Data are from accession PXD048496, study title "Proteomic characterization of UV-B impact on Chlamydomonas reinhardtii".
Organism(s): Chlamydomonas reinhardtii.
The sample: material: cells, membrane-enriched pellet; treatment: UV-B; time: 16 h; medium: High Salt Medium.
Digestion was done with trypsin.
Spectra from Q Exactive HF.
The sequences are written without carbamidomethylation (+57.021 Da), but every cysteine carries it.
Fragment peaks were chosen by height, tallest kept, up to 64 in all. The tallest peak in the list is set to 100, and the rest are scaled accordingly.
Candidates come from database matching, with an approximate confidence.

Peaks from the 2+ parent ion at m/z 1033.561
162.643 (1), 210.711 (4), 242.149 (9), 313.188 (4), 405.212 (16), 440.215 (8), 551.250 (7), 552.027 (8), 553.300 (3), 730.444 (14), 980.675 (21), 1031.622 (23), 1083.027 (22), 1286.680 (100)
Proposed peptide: IQYIYVPSKEDLGAAALSK [about even]
What each peak is:
162.643 1 ?
210.711 4 ?
242.149 9 b2
313.188 4 int. PSK
405.212 16 b3
440.215 8 int. YIY
551.250 7 ?
552.027 8 ?
553.300 3 ?
730.444 14 y8
980.675 21 ?
1031.622 23 ?
1083.027 22 ?
1286.680 100 y13